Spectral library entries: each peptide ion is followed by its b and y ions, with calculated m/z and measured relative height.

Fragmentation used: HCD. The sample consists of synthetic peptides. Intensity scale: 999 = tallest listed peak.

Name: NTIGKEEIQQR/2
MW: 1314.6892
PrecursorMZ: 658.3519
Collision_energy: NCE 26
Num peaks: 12
175.119 253 y1
216.098 309 b2
329.182 183 b3
494.265 310 y8++
550.807 396 y9++
601.330 293 y10++
673.363 235 y5
802.405 380 y6
930.500 196 y7
987.522 999 y8
1100.606 209 y9
1141.585 167 b10

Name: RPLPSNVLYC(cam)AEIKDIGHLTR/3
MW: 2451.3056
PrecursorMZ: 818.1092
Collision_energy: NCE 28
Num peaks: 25
175.119 389 y1
439.266 266 b8++
470.272 448 y8++
520.798 191 b9++
526.814 470 y9++
583.331 489 y5
591.336 311 y10++
636.332 192 b11++
665.373 311 b6
696.415 641 y6
700.853 327 b12++
764.441 609 b7
811.442 999 y7
877.525 579 b8
878.956 782 b15++
935.498 205 b16++
939.537 569 y8
1040.589 586 b9
1052.621 257 y9
1139.604 234 b20++
1181.664 317 y10
1252.701 295 y11
1400.699 644 b12
1412.731 261 y12
1513.783 226 b13

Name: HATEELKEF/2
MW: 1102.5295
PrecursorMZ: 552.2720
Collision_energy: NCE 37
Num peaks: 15
166.086 235 y1
209.103 999 b2
295.129 20 y2
310.151 112 b3
405.211 16 b7++
423.224 178 y3
439.194 201 b4
469.733 138 b8++
536.308 36 y4
568.236 654 b5
665.350 13 y5
681.320 434 b6
809.415 43 b7
895.441 15 y7
966.478 18 y8